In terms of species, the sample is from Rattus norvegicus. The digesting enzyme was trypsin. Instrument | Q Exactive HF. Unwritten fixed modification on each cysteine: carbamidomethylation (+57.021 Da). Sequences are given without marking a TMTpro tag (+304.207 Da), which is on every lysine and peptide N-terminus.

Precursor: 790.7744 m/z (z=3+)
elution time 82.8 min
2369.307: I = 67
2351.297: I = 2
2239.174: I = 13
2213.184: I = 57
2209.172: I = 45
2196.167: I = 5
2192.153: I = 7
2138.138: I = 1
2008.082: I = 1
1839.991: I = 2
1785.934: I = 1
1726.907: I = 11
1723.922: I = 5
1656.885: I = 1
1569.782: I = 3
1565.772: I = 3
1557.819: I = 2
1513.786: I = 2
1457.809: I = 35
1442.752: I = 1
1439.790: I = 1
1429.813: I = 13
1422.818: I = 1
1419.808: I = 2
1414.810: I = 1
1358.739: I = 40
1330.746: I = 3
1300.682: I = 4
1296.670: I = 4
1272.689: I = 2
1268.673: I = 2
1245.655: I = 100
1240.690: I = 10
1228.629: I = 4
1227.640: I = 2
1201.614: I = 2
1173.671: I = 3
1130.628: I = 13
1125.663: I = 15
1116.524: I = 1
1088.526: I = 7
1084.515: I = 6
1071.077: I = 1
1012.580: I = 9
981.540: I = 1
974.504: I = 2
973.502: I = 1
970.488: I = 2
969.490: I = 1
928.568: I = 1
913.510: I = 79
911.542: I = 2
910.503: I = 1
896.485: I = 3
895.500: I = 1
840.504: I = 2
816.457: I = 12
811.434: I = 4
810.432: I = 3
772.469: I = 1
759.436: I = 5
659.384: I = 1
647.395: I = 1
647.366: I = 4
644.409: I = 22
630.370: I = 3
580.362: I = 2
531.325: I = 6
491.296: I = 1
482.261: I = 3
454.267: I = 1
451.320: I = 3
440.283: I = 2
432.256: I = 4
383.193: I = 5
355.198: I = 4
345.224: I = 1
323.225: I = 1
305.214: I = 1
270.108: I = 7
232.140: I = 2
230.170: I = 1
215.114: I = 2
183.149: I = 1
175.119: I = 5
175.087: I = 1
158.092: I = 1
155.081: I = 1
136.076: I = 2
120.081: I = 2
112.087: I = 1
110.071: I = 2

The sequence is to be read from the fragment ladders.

The precursor at m/z 790.7744, charge 3+, has a neutral mass of 2369.301 Da.

y ladder, read from the C-terminal end, beginning with water plus a proton (19.018):
y1 175.119: +156.101 = R
y2 232.140: +57.021 = G
y3 345.224: +113.084 = L/I
y4 432.256: +87.032 = S
y5 531.325: +99.069 = V
y6 644.409: +113.084 = L/I
y7 759.436: +115.027 = D
y8 816.457: +57.021 = G
y9 913.510: +97.053 = P
y10 1012.580: +99.070 = V
y11 1125.663: +113.083 = L/I
y12 1240.690: +115.027 = D
y14 1442.752: +202.062 = a gap that fits A + M, or D + S (order open)
y15 1513.786: +71.034 = A
y17 1723.922: +210.136 = a gap that fits L/I + P (order open)
MH+ minus the last y ion: 646.39 = a gap that fits R + W, after taking off the terminal +304.21 (order open)

b ions in order from the N-terminus, measured from a proton (1.007):
b1 491.296: +490.289 = W with the terminal +304.21
b2 647.395: +156.099 = R
b ion 928.568: +281.173 = an unresolved gap
b ion 1130.628: +202.060 = a gap that fits A + M, or D + S (order open)
b ion 1245.655: +115.027 = D
b ion 1358.739: +113.084 = L/I
b ion 1457.809: +99.070 = V
b ion 1726.907: +269.098 = an unresolved gap
b ion 1839.991: +113.084 = L/I

From these steps alone: WR[210.136 Da]A[202.060 Da]DLVPGDLVSLGR. Each L may be isoleucine.

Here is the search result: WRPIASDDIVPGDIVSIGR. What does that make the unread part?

Gap 210.136 -> PI (210.137)
Gap 202.060 -> SD (202.059)
The peptide's calculated mass is 2369.303 Da.

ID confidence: high, 99%
Peak annotations: 1245.655 b8 | 913.510 y9 | 1358.739 b9 | 1457.809 b10 | 644.409 y6 | 1125.663 y11 | 1130.628 b7 | 1429.813 a10 | 816.457 y8 | 1726.907 b13 | 1240.690 y12 | 1012.580 y10 | 270.108 internal PGD | 531.325 y5 | 175.119 y1 | 1723.922 y17 | 759.436 y7 | 383.193 internal PGDI | 432.256 y4 | 1228.629 b8-NH3 | 1330.746 a9 | 630.370 b2-NH3 | 896.485 y9-NH3 | 482.261 internal PGDIV | 1839.991 b14 | 840.504 b4-NH3 | 911.542 b5-NH3 | 232.140 y2 | 1227.640 b8-H2O | 1513.786 y15 | 215.114 y2-NH3 | 647.395 b2 | 305.214 tag ion | 1442.752 y14 | 155.081 internal PG | 895.500 y9-H2O | 158.092 y1-NH3 | 345.224 y3 | 112.087 R-NH3 immonium | 928.568 b5 | 2008.082 b16-H2O | 1439.790 b10-H2O | 491.296 b1